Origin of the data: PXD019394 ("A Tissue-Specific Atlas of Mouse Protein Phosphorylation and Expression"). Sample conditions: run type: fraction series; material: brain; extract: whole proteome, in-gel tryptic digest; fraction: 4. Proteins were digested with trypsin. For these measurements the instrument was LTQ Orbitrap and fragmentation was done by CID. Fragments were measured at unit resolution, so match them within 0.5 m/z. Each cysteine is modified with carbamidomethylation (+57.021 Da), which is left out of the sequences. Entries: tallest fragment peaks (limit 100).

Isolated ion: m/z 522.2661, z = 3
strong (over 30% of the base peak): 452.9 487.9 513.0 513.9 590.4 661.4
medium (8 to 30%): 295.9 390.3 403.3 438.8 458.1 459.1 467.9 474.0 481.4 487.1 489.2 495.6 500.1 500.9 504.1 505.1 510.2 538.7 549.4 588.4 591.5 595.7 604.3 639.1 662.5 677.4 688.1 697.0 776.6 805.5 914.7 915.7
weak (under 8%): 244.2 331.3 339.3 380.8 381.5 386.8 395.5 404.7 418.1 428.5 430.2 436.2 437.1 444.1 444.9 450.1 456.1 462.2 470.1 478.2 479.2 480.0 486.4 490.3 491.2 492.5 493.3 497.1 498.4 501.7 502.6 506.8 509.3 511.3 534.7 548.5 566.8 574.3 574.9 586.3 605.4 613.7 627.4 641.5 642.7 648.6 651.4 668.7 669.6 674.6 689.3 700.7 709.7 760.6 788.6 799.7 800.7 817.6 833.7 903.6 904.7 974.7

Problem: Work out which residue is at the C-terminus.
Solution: Arginine, i.e. R.

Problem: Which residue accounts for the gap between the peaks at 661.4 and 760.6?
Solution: Observed 99.2, residue mass 99.1, matched to valine (V).

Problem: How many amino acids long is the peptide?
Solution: The peptide is 13 residues long.

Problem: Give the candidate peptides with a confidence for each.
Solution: KFCIQQVGDVTNR
Conf.: almost certain
Competing matches: none in contention

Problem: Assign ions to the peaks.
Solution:
m/z 390.3: y_3
m/z 403.3: b_6^2+
m/z 452.9: b_7^2+
m/z 481.4: b_8^2+
m/z 549.4: b_4
m/z 588.4: b_10^2+
m/z 604.3: y_5
m/z 605.4: y_5 M+1
m/z 639.1: b_11^2+
m/z 661.4: y_6
m/z 662.5: y_6 M+1
m/z 677.4: b_5
m/z 760.6: y_7
m/z 805.5: b_6
m/z 904.7: b_7